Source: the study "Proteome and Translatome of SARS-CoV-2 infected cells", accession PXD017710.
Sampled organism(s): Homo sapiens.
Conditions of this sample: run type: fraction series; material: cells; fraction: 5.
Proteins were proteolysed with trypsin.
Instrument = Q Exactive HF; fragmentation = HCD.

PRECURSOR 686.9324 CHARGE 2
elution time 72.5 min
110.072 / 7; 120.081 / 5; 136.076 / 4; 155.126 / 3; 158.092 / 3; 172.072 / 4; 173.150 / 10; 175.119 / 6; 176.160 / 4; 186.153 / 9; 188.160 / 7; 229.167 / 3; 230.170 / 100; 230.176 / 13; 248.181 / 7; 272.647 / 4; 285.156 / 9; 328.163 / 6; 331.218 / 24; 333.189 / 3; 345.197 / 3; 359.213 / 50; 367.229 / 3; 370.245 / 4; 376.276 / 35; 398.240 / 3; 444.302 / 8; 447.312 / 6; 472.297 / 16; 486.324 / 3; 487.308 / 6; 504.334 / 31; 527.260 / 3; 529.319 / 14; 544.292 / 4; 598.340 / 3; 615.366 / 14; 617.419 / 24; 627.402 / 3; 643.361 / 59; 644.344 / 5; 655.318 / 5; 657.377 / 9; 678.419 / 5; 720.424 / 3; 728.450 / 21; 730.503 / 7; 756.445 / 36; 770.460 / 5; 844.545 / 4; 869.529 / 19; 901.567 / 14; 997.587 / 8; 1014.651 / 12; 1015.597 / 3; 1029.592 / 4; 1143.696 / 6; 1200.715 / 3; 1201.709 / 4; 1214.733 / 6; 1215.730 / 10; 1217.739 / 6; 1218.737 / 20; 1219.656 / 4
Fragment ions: {"172.07": "int GN", "230.17": "intact tag", "285.16": "int LGN", "331.22": "a1", "359.21": "b1", "376.28": "y1", "398.24": "int LGNI", "444.30": "a2", "472.30": "b2", "486.32": "y2-H2O", "487.31": "y2-NH3", "504.33": "y2", "529.32": "b3", "615.37": "a4", "617.42": "y3", "643.36": "b4", "678.42": "prec-NH3²⁺", "728.45": "a5", "730.50": "y4", "756.45": "b5", "844.55": "y5", "869.53": "b6", "901.57": "y6", "997.59": "b7", "1014.65": "y7"}
What it could be:
  (+229.16)-ELGNIIQK(+229.16) | 0.99
Mods: a TMT 6/10/11-plex tag on the N-terminus and a TMT 6/10/11-plex tag on K8; Calculated mass: 1371.8491 Da; Error: +0.8 ppm; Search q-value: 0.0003; Observed mass: 1371.850 Da